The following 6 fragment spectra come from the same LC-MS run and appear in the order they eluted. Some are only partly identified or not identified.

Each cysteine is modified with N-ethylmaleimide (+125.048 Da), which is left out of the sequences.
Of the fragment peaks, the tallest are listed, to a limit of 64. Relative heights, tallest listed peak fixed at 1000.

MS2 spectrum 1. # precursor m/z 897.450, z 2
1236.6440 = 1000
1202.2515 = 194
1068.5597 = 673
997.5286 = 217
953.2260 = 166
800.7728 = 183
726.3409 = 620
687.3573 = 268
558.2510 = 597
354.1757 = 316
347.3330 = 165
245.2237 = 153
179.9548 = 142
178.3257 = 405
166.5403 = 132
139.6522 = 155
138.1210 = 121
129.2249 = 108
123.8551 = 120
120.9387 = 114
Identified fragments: 354.1757 [int(PQQ)], 558.2510 [y(5)], 687.3573 [b(8)], 726.3409 [y(7)], 997.5286 [b(12)], 1068.5597 [b(13)], 1236.6440 [b(15)]
Peptide matches:
  HAAPPAAAPAAAAPAPQQEG, 60%

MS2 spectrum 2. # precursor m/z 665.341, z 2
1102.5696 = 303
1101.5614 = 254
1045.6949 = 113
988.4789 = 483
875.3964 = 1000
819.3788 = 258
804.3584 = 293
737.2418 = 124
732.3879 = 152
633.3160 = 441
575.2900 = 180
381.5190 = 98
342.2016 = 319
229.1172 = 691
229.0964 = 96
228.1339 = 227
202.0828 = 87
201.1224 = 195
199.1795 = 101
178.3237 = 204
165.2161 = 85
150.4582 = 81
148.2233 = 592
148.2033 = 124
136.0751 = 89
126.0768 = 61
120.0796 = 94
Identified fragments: 201.1224 [a(2)], 229.1172 [b(2)], 342.2016 [b(3)], 575.2900 [y(5)], 804.3584 [y(7)], 875.3964 [y(8)], 988.4789 [y(9)], 1101.5614 [y(10)], 1102.5696 [y(10) iso1]
Peptide matches:
  VEIIANDQGNRT, 90%
PTMs: none
Molecular formula: C54H92N18O21
Monoisotopic mass: 1328.6684 Da
Backbone bonds with an ion: 5 of 11
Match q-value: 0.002
Order taken from the database: V1-E2, N6-D7, Q8-T12

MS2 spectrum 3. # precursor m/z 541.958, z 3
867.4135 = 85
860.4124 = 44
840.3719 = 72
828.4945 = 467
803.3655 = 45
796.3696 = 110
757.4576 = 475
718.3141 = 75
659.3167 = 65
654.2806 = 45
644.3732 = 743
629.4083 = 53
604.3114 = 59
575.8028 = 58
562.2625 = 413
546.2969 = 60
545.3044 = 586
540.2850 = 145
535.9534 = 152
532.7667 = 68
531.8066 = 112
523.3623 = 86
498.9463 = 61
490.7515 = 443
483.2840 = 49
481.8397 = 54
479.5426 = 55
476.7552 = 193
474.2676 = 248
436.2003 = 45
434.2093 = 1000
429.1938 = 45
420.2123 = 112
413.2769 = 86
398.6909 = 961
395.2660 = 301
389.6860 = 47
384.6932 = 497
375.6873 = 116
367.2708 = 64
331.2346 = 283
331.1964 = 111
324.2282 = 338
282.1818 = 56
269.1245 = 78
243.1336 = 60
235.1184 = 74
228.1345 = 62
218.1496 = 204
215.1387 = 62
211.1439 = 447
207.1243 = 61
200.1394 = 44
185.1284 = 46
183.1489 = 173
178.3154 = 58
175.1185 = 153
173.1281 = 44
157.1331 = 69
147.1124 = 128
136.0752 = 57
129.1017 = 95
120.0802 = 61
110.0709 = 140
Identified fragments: 110.0709 [immonium H], 136.0752 [immonium Y], 157.1331 [int(AI-CO)], 175.1185 [y(1)], 185.1284 [int(AI)], 207.1243 [int(PH-CO)], 215.1387 [int(IE-CO)], 228.1345 [int(VAG)], 235.1184 [int(PH)], 243.1336 [int(IE)], 269.1245 [b(2)-NH3], 389.6860 [b(6)-H2O(2+)], 398.6909 [b(6)(2+)], 434.2093 [b(7)(2+)], 474.2676 [y(4)], 483.2840 [y(9)(2+)], 490.7515 [b(8)(2+)], 498.9463 [y(13)(3+)], 531.8066 [y(10)(2+)], 535.9534 [parent-H2O(3+)], 540.2850 [b(9)(2+)], 545.3044 [y(5)], 562.2625 [b(4)], 575.8028 [b(10)(2+)], 604.3114 [b(11)(2+)], 644.3732 [y(6)], 659.3167 [b(5)], 757.4576 [y(7)], 796.3696 [b(6)], 828.4945 [y(8)], 867.4135 [b(7)]
Peptide matches:
  ERP(ox)YPHAIVAGIER, 70%

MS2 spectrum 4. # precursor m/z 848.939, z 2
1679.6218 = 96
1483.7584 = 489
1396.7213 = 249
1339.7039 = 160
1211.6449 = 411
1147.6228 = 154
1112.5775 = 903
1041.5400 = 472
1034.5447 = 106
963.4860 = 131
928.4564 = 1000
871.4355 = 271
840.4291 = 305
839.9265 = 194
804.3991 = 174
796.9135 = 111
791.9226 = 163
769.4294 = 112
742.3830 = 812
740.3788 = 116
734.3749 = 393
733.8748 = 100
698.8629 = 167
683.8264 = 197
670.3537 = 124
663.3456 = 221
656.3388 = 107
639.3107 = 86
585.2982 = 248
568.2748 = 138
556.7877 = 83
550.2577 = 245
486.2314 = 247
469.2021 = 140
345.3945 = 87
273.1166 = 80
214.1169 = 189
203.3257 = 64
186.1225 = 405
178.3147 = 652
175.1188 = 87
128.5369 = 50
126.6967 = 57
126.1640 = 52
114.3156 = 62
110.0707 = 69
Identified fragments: 110.0707 [immonium H], 175.1188 [y(1)], 186.1225 [a(2)], 214.1169 [b(2)], 273.1166 [int(SGGA)], 469.2021 [b(6)-NH3], 486.2314 [b(6)], 550.2577 [y(6)], 556.7877 [y(12)(2+)], 568.2748 [b(7)-NH3], 585.2982 [b(7)], 639.3107 [b(8)-NH3], 656.3388 [b(8)], 663.3456 [y(7)], 670.3537 [y(15)(2+)], 698.8629 [y(16)(2+)], 733.8748 [y(17)-NH3(2+)], 734.3749 [y(8)], 742.3830 [y(17)(2+)], 769.4294 [b(9)], 791.9226 [y(18)(2+)], 839.9265 [parent-H2O(2+)], 840.4291 [parent-NH3(2+)], 871.4355 [y(9)], 928.4564 [y(10)], 963.4860 [b(11)], 1034.5447 [b(12)], 1041.5400 [y(11)], 1112.5775 [y(12)], 1147.6228 [b(13)], 1211.6449 [y(13)], 1339.7039 [y(15)], 1396.7213 [y(16)], 1483.7584 [y(17)]
Peptide matches:
  NVSGGAVALGHALGSSGSR, 99%
PTMs: none
Molecular formula: C69H117N25O25
Monoisotopic mass: 1695.8652 Da
Backbone bonds with an ion: 13 of 18
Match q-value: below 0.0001
Order taken from the database: G5-A6, G14-S18

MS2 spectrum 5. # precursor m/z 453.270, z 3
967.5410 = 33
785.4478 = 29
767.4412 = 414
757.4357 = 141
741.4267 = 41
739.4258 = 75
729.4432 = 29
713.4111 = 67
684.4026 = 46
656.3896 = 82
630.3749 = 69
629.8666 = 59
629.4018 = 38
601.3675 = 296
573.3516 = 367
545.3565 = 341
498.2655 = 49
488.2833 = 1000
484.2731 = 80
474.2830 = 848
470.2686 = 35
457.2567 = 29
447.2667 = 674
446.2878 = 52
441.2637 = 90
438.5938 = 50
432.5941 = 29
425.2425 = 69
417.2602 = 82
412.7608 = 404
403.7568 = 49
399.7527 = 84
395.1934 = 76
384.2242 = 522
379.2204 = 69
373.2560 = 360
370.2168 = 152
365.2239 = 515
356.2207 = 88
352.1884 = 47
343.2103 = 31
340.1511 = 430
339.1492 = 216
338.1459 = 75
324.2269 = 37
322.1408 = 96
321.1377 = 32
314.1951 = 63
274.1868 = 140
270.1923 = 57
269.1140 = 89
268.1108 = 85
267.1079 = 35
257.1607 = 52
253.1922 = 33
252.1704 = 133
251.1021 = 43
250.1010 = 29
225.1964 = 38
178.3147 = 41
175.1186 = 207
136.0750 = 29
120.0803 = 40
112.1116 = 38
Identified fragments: 120.0803 [immonium F], 175.1186 [y(1)], 257.1607 [y(2)-NH3], 270.1923 [b(2)], 274.1868 [y(2)], 370.2168 [b(7)-H2O(2+)], 373.2560 [y(3)], 379.2204 [b(7)(2+)], 384.2242 [y(7)-H2O(2+)], 417.2602 [b(3)], 446.2878 [a(4)], 447.2667 [parent-H2O(3+)], 457.2567 [b(4)-NH3], 470.2686 [y(4)-H2O], 474.2830 [b(4)], 484.2731 [b(9)-H2O(2+)], 488.2833 [y(4)], 545.3565 [a(5)], 573.3516 [b(5)], 601.3675 [y(5)], 656.3896 [b(6)-H2O], 684.4026 [y(6)], 729.4432 [a(7)], 739.4258 [b(7)-H2O], 757.4357 [b(7)], 767.4412 [y(7)-H2O], 785.4478 [y(7)], 967.5410 [b(9)-H2O]
Peptide matches:
  RLFGVTT(-h2o)LDVVR, 70%
  RLFGVT(-h2o)TLDVVR, 20%
The site of the modification is ambiguous.

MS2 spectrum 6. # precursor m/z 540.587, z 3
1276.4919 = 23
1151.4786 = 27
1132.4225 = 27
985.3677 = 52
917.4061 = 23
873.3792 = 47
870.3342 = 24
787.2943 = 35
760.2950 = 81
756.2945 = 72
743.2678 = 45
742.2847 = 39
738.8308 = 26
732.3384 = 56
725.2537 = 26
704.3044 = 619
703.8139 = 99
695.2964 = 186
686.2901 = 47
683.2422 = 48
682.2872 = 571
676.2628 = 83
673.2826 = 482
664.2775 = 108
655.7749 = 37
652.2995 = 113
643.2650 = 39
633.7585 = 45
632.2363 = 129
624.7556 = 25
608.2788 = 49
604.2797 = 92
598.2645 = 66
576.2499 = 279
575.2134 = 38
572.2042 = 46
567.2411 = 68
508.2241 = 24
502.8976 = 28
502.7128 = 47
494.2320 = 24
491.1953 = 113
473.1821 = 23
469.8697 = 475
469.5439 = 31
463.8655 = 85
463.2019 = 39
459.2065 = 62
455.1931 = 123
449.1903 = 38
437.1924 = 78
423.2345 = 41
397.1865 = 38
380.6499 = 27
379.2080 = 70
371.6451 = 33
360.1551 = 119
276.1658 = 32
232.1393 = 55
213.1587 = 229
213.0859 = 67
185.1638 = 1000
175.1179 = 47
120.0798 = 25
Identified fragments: 120.0798 [immonium F], 175.1179 [y(1)], 185.1638 [a(2)], 213.1587 [b(2)], 276.1658 [y(2)], 360.1551 [int(PDF)], 423.2345 [y(3)], 459.2065 [y(8)(2+)], 469.8697 [y(12)(3+)], 491.1953 [int(PDFM)], 598.2645 [y(10)(2+)], 604.2797 [int(PDFML)], 655.7749 [y(11)(2+)], 676.2628 [y(6)], 695.2964 [y(12)-H2O(2+)], 704.3044 [y(12)(2+)], 732.3384 [int(PDFMLQ)], 787.2943 [y(7)-NH3], 917.4061 [y(8)]
Peptide matches:
  VIPDFMLQGGDFTR + an aluminium ion in place of three protons (+23.958 Da) (site open), 90%

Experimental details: Organisms in this study: Yarrowia lipolytica and Rhodotorula toruloides. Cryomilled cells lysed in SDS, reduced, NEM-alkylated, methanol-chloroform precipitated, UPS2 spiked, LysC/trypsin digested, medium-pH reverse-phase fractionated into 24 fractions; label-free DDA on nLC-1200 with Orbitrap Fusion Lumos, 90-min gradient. Cleavage enzyme: trypsin. Peptides were fragmented with HCD.